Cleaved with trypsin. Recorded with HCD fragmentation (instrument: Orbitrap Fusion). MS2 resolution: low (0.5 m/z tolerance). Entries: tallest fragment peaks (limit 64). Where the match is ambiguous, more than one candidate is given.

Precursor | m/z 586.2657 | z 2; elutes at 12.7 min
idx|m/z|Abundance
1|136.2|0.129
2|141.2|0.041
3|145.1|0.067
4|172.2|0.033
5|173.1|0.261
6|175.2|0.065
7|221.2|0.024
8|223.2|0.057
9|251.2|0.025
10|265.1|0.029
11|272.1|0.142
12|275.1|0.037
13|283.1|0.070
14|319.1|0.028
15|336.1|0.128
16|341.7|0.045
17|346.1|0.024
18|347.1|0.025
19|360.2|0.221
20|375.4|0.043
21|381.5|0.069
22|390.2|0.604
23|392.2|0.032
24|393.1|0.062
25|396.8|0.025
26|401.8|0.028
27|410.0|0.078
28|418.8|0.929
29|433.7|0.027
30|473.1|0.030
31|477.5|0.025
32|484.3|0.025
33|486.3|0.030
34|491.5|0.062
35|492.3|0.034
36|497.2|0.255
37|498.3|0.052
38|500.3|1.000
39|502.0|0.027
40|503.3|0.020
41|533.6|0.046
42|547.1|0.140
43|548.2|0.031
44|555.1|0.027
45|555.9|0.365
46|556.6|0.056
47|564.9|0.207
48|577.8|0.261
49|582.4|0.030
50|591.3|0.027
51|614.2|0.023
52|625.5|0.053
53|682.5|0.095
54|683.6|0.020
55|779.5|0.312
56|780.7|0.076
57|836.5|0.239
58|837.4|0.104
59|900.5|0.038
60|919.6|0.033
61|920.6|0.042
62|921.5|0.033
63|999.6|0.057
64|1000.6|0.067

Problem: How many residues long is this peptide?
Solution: 10 amino acid residues.

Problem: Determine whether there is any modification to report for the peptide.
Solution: Yes. Mods: carbamylation on the N-terminus.

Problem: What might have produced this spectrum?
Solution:
#1 [Carbamyl]-EYGPGQHGQR: 85%
#2 something else: 15%

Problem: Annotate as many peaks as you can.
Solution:
  175.2 y1
  360.2 y3
  497.2 y4
  625.5 y5
  682.5 y6
  779.5 y7
  390.2 y7++
  836.5 y8
  418.8 y8++
  999.6 y9
  500.3 y9++
  173.1 b1
  336.1 b2
  393.1 b3
  547.1 b5
  145.1 a1
  136.2 Y immonium
  498.3 y4 13C
  548.2 b5 13C
  683.6 y6 13C
  780.7 y7 13C
  837.4 y8 13C

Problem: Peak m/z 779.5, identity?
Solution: Peak at m/z 779.5, assigned y7: the last 7 residues (PGQHGQR), charge 1+.